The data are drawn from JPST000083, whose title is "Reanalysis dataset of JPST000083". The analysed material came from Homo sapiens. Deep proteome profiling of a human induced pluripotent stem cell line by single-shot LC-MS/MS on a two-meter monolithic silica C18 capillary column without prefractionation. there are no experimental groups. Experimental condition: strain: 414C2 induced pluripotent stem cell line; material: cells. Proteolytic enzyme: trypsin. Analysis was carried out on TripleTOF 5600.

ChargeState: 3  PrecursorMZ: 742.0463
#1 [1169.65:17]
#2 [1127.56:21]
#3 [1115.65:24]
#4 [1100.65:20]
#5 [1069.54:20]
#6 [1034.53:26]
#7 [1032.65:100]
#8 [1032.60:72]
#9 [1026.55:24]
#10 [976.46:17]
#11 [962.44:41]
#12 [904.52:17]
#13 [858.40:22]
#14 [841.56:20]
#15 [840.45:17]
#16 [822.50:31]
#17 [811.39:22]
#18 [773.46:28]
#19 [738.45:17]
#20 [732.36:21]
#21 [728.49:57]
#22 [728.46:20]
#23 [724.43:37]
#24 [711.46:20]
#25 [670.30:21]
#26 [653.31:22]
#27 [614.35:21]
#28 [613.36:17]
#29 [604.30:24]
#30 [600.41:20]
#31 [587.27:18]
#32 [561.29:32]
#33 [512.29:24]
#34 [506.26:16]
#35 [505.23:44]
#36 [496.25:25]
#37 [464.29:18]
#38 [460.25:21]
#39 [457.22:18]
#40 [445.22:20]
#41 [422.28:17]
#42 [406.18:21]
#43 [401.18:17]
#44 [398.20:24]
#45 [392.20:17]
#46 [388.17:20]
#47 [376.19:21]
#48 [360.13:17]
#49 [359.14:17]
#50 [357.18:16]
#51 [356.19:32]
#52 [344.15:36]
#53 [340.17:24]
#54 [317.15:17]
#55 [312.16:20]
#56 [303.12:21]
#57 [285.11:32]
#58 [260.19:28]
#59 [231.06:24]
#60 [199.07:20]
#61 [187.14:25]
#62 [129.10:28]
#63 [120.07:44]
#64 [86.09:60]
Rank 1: VFEEVQDDFC(cam)NIQNILLK
Certainty: 0.90
Modified residues: carbamidomethylation on C10 | Mass error: +13.0 ppm | Bonds covered: 8 of 17 | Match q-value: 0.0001 | Order not fixed by the main ion series: V1-E3, D7-N11, N14-I15, L16-K18
Peak annotations:
| m/z | ion |
|---|---|
| 187.14 | y3++ |
| 376.19 | b3+ |
| 505.23 | b4+ |
| 600.41 | y5+ |
| 604.30 | b5+ |
| 711.46 | y6-NH3+ |
| 728.46 | y6+ |
| 732.36 | b6+ |
| 841.56 | y7+ |